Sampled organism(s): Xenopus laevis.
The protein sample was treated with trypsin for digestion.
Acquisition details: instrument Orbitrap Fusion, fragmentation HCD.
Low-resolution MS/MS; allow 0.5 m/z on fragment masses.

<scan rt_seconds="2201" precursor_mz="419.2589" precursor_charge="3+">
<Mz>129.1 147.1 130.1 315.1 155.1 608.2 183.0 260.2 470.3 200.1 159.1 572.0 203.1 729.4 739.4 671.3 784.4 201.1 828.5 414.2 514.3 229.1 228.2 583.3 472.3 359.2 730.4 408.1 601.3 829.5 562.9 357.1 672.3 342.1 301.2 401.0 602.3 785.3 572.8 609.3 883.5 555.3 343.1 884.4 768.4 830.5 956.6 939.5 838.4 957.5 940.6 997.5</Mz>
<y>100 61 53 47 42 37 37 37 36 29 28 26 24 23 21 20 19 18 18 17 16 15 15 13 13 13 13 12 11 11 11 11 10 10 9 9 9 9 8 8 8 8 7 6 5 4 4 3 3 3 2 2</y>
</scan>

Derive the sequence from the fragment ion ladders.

Precursor (3+) at m/z 419.2589: neutral mass 1254.755 Da.

y ladder (C-terminus first), start = water + proton (19.018):
y1 147.1: +128.1 = K/Q
y2 260.2: +113.1 = L/I
y3 359.2: +99.0 = V
y4 472.3: +113.1 = L/I
y5 601.3: +129.0 = E
y6 729.4: +128.1 = K/Q
y7 828.5: +99.1 = V
y8 956.6: +128.1 = K/Q
Delta mass, final y ion to intact peptide (MH+): 299.2 = a gap that may be L/I + W (this step gives no order)

b series, N-terminal end first, starting from the mass of a proton (1.007):
b2 229.1: +228.1 = a gap that may be D + L/I, or E + V, or M + P, or N + N (this step gives no order)
b? 784.4: +555.3 = an unread stretch

Between the cleavages of b 229.1 and y 956.6, by the precursor mass: 71.1 = A

Result: (228.1 Da)A(K/Q)V(K/Q)ELVL(K/Q), incomplete where a mass is shown. Leu and Ile weigh the same, so both are written L.

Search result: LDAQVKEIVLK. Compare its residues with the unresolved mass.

228.1 Da is LD, whose residues add up to 228.111.
The peptide's calculated mass is 1254.755 Da.

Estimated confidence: high
Annotation: 129.1: y1-H2O; 147.1: y1; 229.1: b2; 260.2: y2; 301.2: y5^2+; 359.2: y3; 472.3: y4; 514.3: y9^2+; 555.3: b10^2+; 562.9: y10-H2O^2+; 572.0: y10^2+; 601.3: y5; 729.4: y6; 730.4: y6 13C; 784.4: b7; 785.3: b7 13C; 828.5: y7; 829.5: y7 13C; 939.5: y8-NH3; 940.6: y8-NH3 13C; 956.6: y8; 957.5: y8 13C